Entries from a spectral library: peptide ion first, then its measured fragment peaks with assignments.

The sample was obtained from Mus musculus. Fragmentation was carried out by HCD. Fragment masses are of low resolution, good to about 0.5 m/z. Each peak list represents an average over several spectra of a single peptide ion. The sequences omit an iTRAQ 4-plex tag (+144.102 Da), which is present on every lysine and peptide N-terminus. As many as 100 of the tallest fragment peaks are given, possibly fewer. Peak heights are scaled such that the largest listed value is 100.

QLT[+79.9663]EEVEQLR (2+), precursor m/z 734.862
1) productMz: 101.07 | int: 1
2) productMz: 101.09 | int: 2
3) productMz: 102.05 | int: 4
4) productMz: 110.07 | int: 6
5) productMz: 112.09 | int: 3
6) productMz: 113.07 | int: 1
7) productMz: 136.08 | int: 2
8) productMz: 138.05 | int: 2
9) productMz: 145.11 | int: 14
10) productMz: 156.11 | int: 2
11) productMz: 157.11 | int: 1
12) productMz: 158.09 | int: 3 | assignment: y1-NH3
13) productMz: 163.12 | int: 8
14) productMz: 175.12 | int: 18 | assignment: y1
15) productMz: 228.19 | int: 1
16) productMz: 230.20 | int: 1
17) productMz: 248.15 | int: 1
18) productMz: 253.17 | int: 2
19) productMz: 258.19 | int: 2
20) productMz: 270.19 | int: 2
21) productMz: 271.17 | int: 4 | assignment: y2-NH3
22) productMz: 272.17 | int: 2
23) productMz: 276.15 | int: 3
24) productMz: 288.20 | int: 100 | assignment: y2
25) productMz: 289.21 | int: 12
26) productMz: 291.21 | int: 6
27) productMz: 301.20 | int: 1
28) productMz: 357.26 | int: 1
29) productMz: 368.19 | int: 1
30) productMz: 389.23 | int: 2
31) productMz: 503.32 | int: 2
32) productMz: 528.31 | int: 3 | assignment: y4-NH3
33) productMz: 542.27 | int: 7 | assignment: y8(2+)
34) productMz: 542.77 | int: 3
35) productMz: 545.34 | int: 4 | assignment: y4
36) productMz: 550.78 | int: 1
37) productMz: 551.28 | int: 3
38) productMz: 556.34 | int: 1
39) productMz: 557.30 | int: 7
40) productMz: 558.30 | int: 1
41) productMz: 598.81 | int: 1
42) productMz: 599.34 | int: 2
43) productMz: 616.37 | int: 1
44) productMz: 626.32 | int: 3 | assignment: y5-H2O
45) productMz: 655.85 | int: 3
46) productMz: 656.35 | int: 3
47) productMz: 664.86 | int: 3
48) productMz: 665.36 | int: 2
49) productMz: 668.84 | int: 1
50) productMz: 669.40 | int: 2
51) productMz: 671.87 | int: 2
52) productMz: 672.38 | int: 1
53) productMz: 676.86 | int: 5
54) productMz: 677.36 | int: 15
55) productMz: 677.86 | int: 10
56) productMz: 678.36 | int: 2
57) productMz: 685.37 | int: 3
58) productMz: 685.87 | int: 87 | assignment: parent-H3PO4(2+)
59) productMz: 686.37 | int: 61
60) productMz: 686.87 | int: 14
61) productMz: 687.37 | int: 3
62) productMz: 694.87 | int: 11
63) productMz: 695.38 | int: 10
64) productMz: 695.87 | int: 2
65) productMz: 703.33 | int: 7
66) productMz: 704.33 | int: 1
67) productMz: 717.42 | int: 2
68) productMz: 728.39 | int: 1
69) productMz: 745.41 | int: 5
70) productMz: 746.43 | int: 2
71) productMz: 755.36 | int: 1
72) productMz: 808.39 | int: 1
73) productMz: 814.43 | int: 7
74) productMz: 815.44 | int: 3
75) productMz: 826.40 | int: 3 | assignment: b6-H3PO4
76) productMz: 827.40 | int: 1 | assignment: b6-H3PO4+i
77) productMz: 871.46 | int: 2
78) productMz: 914.43 | int: 1
79) productMz: 985.54 | int: 1 | assignment: y8-H3PO4
80) productMz: 986.53 | int: 1
81) productMz: 1011.55 | int: 4
82) productMz: 1012.55 | int: 2
83) productMz: 1015.47 | int: 2
84) productMz: 1065.53 | int: 2
85) productMz: 1066.51 | int: 3 | assignment: y8-NH3
86) productMz: 1067.52 | int: 2 | assignment: y8-NH3+i
87) productMz: 1082.56 | int: 1
88) productMz: 1083.53 | int: 43 | assignment: y8
89) productMz: 1084.54 | int: 23 | assignment: y8+i
90) productMz: 1085.54 | int: 5
91) productMz: 1101.55 | int: 7
92) productMz: 1102.55 | int: 4
93) productMz: 1114.55 | int: 2
94) productMz: 1181.51 | int: 2
95) productMz: 1196.62 | int: 1
96) productMz: 1209.59 | int: 2
97) productMz: 1210.61 | int: 1
98) productMz: 1214.64 | int: 1
99) productMz: 1227.63 | int: 2
100) productMz: 1255.62 | int: 1
ID confidence: good, 95%